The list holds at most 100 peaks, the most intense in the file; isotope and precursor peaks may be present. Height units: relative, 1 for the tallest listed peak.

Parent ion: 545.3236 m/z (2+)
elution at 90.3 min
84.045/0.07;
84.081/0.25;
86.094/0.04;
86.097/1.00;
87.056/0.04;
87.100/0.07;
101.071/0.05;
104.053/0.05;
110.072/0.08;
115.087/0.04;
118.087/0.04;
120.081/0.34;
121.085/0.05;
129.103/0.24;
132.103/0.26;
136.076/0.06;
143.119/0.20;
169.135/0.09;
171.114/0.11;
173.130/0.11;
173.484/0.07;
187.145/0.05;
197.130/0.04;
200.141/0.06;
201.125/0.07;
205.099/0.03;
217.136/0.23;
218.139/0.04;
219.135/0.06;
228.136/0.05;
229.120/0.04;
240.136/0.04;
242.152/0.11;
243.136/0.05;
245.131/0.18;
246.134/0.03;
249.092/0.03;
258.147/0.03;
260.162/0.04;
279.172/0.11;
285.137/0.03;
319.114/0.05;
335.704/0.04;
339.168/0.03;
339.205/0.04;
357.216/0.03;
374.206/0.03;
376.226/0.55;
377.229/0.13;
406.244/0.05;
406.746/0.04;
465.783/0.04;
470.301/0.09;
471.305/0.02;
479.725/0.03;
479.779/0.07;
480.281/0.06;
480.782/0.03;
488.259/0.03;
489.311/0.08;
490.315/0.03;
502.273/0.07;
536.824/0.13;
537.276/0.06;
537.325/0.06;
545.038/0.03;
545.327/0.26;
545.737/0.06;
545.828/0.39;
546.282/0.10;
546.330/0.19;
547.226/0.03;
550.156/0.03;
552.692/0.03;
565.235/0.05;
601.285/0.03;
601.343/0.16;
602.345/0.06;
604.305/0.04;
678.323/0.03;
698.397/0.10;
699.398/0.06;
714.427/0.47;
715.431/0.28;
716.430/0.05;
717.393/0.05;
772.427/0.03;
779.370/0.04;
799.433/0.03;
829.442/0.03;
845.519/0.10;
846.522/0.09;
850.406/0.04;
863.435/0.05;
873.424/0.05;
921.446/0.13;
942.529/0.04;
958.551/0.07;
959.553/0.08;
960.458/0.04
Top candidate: IMKEVIPFL
Match confidence: near certain
Also possible: none found
Mass error: +2.1 ppm
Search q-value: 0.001
Taxon: Homo sapiens
Peaks accounted for: 84.045 (Imm-E-18), 84.081 (Imm-K-17), 86.097 (Imm-L/I), 87.100 (Imm-L/I 13C), 104.053 (Imm-M), 120.081 (Imm-F), 121.085 (Imm-F 13C), 132.103 (y1), 201.125 (EV-28 internal), 217.136 (a2), 218.139 (a2 13C), 229.120 (EV internal), 240.136 (KE-18 internal), 245.131 (b2), 246.134 (b2 13C), 258.147 (KE internal), 279.172 (y2), 339.205 (KEV-18 internal), 357.216 (KEV internal), 376.226 (y3), 377.229 (y3 13C), 406.244 (b7(2+)), 406.746 (b7(2+) 13C), 470.301 (KEVI internal), 471.305 (KEVI internal 13C), 479.779 (b8(2+)), 480.281 (b8(2+) 13C), 480.782 (b8(2+) 13C2), 488.259 (MKEV internal), 489.311 (y4), 490.315 (y4 13C), 502.273 (b4), 545.327 (precursor(2+)), 601.343 (b5), 602.345 (b5 13C), 714.427 (b6), 715.431 (b6 13C), 716.430 (b6 13C2), 845.519 (y7), 846.522 (y7 13C), 958.551 (b8), 959.553 (b8 13C)

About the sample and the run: The sample was sourced from Homo sapiens. Sample details: run type: fraction series; strain: SK-N-MC expressing HLA-A*02:01; material: cells; health: Ewing sarcoma; treatment: interferon gamma; dose: 100 IU/mL; time: 24 h; extract: HLA class I peptides (bb7.2 immunoprecipitation); fraction: 9. These are peptides measured without any protease digest. Which instrument and fragmentation? Orbitrap Fusion and HCD.